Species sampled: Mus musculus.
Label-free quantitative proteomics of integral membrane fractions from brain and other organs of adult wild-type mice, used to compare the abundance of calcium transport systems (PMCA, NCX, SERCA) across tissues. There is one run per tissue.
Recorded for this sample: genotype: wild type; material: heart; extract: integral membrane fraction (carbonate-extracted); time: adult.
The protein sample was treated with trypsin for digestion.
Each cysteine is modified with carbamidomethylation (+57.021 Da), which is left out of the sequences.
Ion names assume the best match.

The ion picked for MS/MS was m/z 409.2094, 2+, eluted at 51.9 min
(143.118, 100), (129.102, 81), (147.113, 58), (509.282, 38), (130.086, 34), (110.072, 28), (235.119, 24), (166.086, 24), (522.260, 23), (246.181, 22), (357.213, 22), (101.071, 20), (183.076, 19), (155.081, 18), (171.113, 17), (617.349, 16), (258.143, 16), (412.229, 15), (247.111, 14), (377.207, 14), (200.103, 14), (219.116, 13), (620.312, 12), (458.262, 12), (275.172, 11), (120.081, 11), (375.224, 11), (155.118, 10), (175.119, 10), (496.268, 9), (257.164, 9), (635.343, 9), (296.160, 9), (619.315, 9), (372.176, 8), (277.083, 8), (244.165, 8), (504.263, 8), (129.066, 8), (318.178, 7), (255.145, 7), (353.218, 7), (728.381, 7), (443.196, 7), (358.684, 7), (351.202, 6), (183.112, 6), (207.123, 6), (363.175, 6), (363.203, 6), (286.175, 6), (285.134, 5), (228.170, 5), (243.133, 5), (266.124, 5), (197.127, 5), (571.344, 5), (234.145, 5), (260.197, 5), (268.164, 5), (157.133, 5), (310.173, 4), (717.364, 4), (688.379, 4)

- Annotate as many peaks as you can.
  147.113: y1 +K
246.181: y2 +V
375.224: y3 +E
522.260: y4 +M[Oxidation]
635.343: y5 +L
318.178: y5^2+
183.076: b2 +[Gln->pyro-Glu]-QA
296.160: b3 +L
443.196: b4 +M[Oxidation]
129.102: y1-H2O
130.086: y1-NH3
228.170: y2-H2O
357.213: y3-H2O
458.262: y4-CH4SO
571.344: y5-CH4SO
286.175: y5-CH4SO^2+
155.081: a2
268.164: a3
101.071: Q immonium

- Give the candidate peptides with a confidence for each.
  [Gln->pyro-Glu]-QALM[Oxidation]EVK
ID confidence: 99%

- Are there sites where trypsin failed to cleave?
  No site was missed.